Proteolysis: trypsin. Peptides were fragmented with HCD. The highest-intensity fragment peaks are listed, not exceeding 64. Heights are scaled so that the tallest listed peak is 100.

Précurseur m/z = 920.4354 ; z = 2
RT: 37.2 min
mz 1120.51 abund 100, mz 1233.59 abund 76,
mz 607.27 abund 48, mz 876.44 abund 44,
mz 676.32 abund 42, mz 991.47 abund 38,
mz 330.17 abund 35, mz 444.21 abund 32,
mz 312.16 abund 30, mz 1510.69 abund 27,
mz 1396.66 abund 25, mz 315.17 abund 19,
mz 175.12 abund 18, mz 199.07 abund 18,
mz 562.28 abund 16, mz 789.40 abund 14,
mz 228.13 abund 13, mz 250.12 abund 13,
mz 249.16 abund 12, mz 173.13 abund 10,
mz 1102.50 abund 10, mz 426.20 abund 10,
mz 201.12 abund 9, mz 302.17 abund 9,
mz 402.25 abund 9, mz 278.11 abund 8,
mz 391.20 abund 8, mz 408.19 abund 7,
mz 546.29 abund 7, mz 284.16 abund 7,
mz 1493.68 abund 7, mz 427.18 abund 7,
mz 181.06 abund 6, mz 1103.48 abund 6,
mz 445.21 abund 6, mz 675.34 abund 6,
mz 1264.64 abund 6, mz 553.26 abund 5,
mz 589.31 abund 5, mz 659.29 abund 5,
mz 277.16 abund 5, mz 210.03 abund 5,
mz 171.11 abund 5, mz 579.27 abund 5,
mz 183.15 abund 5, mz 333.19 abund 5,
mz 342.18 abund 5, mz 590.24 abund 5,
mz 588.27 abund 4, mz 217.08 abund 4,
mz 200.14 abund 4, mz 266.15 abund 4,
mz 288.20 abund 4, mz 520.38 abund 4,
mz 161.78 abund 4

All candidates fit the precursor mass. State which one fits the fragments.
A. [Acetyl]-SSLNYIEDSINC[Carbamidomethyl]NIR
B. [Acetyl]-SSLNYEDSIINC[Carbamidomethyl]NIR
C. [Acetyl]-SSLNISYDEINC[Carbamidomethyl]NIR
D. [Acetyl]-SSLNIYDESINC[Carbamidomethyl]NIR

[Acetyl]-SSLNYIEDSINC[Carbamidomethyl]NIR, option A. Count the b and y ions that match: 16 for A, 13 for B, 11 for C and 13 for D.

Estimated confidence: 99%
Peak identities: y9 = 1120.51 | y10 = 1233.59 | b5 = 607.27 | y7 = 876.44 | y5 = 676.32 | y8 = 991.47 | b3 = 330.17 | b4 = 444.21 | b3-18 = 312.16 | y12 = 1510.69 | y11 = 1396.66 | int. SLN = 315.17 | y1 = 175.12 | b2-18 = 199.07 | y4 = 562.28 | y6 = 789.40 | int. LN = 228.13 | int. NY-28 = 250.12 | int. YI-28 = 249.16 | int. SL-28 = 173.13 | y9-18 = 1102.50 | b4-18 = 426.20 | int. SL = 201.12 | a3 = 302.17 | y3 = 402.25 | int. NY = 278.11 | int. LNY = 391.20 | y12-17 = 1493.68 | b4-17 = 427.18 | y9-17 = 1103.48 | y5-17 = 659.29 | int. YI = 277.16 | b5-17 = 590.24 | b2 = 217.08 | int. LN-28 = 200.14 | y2 = 288.20